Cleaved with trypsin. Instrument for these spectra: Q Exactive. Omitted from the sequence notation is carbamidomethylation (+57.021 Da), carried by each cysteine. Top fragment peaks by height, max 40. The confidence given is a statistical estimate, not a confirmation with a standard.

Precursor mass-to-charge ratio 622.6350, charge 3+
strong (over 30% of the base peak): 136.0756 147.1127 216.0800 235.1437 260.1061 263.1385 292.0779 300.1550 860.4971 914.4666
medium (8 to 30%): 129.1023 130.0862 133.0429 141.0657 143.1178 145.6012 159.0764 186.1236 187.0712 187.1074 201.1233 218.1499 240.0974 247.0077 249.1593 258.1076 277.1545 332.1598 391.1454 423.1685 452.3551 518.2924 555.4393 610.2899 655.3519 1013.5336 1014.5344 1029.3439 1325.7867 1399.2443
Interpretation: ADIYVCMVSATHNVSAK
Assignment confidence: 99%
Chemical formula: C79H128N22O26S2; Monoisotopic mass: 1864.8812 Da; Intensity explained: 47%; Bonds covered: 8 of 16; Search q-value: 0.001; Observed mass: 1864.883 Da
Peak labels:
| m/z | ion |
|---|---|
| 147.1127 | y1 |
| 218.1499 | y2 |
| 518.2924 | y5 |
| 655.3519 | y6 |
| 914.4666 | y9 |
| 1013.5336 | y10 |
| 187.0712 | b2 |
| 300.1550 | b3 |
| 129.1023 | y1-H2O |
| 130.0862 | y1-NH3 |
| 201.1233 | y2-NH3 |
| 159.0764 | a2 |
| 391.1454 | internal VCM |
| 423.1685 | internal YVC |
| 133.0429 | immonium C(cam) |
| 136.0756 | immonium Y |
| 1014.5344 | y10 13C |